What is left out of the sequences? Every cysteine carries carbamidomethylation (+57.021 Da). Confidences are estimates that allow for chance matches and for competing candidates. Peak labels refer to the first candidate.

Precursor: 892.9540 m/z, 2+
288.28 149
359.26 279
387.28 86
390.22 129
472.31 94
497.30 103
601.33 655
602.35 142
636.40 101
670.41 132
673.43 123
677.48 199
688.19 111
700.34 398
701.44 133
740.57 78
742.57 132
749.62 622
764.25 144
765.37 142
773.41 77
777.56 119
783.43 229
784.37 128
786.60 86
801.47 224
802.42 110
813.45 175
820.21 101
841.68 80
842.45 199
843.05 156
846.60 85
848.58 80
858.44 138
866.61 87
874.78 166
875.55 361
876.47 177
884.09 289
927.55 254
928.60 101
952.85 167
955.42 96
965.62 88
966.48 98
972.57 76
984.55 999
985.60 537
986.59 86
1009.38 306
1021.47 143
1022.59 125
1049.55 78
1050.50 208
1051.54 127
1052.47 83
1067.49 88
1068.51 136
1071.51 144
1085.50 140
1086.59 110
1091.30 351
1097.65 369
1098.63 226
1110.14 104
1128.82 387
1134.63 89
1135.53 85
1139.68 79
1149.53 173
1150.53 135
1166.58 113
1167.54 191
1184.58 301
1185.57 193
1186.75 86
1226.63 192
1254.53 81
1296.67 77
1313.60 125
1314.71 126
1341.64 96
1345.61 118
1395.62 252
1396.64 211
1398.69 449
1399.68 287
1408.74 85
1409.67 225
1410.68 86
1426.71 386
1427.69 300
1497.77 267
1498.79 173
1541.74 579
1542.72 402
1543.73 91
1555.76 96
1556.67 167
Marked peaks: 359.26 is y3 or a3 | 387.28 is b3 | 472.31 is y4 | 601.33 is y5 | 602.35 is y5 iso1 | 688.19 is b6 | 700.34 is y6 | 701.44 is y6 iso1 | 740.57 is y14-H2O^2 | 749.62 is y14^2 | 773.41 is a7 | 783.43 is b7-H2O | 784.37 is b7-H2O iso1 | 801.47 is b7 | 802.42 is b7 iso1 | 813.45 is y7 | 842.45 is y15^2 | 858.44 is b8 | 884.09 is precursor-H2O^2 | 927.55 is y8 | 928.60 is y8 iso1 | 955.42 is b9-NH3 | 966.48 is y9-H2O | 972.57 is b9 | 984.55 is y9 | 985.60 is y9 iso1 | 1067.49 is b10-H2O | 1068.51 is b10-NH3 | 1085.50 is b10 | 1086.59 is b10 iso1 | 1097.65 is y10 | 1098.63 is y10 iso1 | 1166.58 is b11-H2O | 1167.54 is b11-NH3 | 1184.58 is b11 | 1185.57 is b11 iso1 | 1226.63 is y11 | 1296.67 is b12-NH3 | 1313.60 is b12 | 1314.71 is b12 iso1 | 1341.64 is y12 | 1398.69 is y13 | 1399.68 is y13 iso1 | 1408.74 is b13-H2O | 1409.67 is b13-NH3 | 1410.68 is b13-NH3 iso1 | 1426.71 is b13 | 1427.69 is b13 iso1 | 1497.77 is y14 | 1498.79 is y14 iso1 | 1541.74 is b14 | 1542.72 is b14 iso1
Proposed peptide: TWVGDELGNLVEIDPK
Confidence: 0.99
Intensity explained: 64%; Bond coverage: 14 of 15

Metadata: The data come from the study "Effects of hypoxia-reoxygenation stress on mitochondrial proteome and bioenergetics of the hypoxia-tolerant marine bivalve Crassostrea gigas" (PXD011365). The sample derives from Magallana gigas. Digestion of the proteins employed trypsin. Fragments were measured at unit resolution, so match them within 0.5 m/z.